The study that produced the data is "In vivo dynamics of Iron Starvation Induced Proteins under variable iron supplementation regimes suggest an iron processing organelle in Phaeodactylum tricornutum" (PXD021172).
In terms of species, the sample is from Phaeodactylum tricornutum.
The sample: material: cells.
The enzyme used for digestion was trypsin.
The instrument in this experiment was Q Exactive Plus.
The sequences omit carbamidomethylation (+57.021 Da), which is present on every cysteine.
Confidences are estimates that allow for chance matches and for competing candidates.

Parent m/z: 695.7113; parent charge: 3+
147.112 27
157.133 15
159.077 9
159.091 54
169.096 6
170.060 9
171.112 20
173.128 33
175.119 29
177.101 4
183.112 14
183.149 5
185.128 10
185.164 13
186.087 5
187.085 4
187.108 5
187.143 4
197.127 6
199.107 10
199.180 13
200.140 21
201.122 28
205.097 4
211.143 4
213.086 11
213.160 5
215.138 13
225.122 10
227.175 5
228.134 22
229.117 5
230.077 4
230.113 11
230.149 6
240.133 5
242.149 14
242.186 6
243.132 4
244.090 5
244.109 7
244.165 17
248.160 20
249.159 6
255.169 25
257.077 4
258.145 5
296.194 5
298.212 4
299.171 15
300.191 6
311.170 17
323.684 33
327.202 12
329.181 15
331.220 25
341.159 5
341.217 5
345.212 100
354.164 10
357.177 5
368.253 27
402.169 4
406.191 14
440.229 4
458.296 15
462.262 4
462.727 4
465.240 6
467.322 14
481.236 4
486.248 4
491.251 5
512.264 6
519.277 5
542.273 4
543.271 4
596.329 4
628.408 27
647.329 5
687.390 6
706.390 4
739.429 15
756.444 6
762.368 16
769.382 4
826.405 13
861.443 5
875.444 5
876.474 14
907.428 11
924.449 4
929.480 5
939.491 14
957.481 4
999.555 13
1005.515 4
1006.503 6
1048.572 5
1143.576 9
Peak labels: 147.112 y1; 248.160 y2; 345.212 y3; 458.296 y4; 628.408 y6; 999.555 y9; 242.186 b2; 486.248 b4; 769.382 b6; 826.405 b7; 939.491 b8; 1143.576 b10; 230.149 y2-H2O; 327.202 y3-H2O; 739.429 y7-NH3; 299.171 int. QGI; 341.159 int. PWG; 159.091 immonium W
Suggested sequence: LKDEPWGLFGWQGIIPTK (almost certain, 99%)
Mods: none; Mass error: +1.2 ppm; Matched intensity: 31%; Cleavages seen: 12 of 17; From protein: Uncharacterized protein (PHATRDRAFT_44907, B7FW29); Neutral mass: 2084.112 Da; Order taken from the database: L1-K2, D3-E4, P5-W6, W11-Q12, G13-I14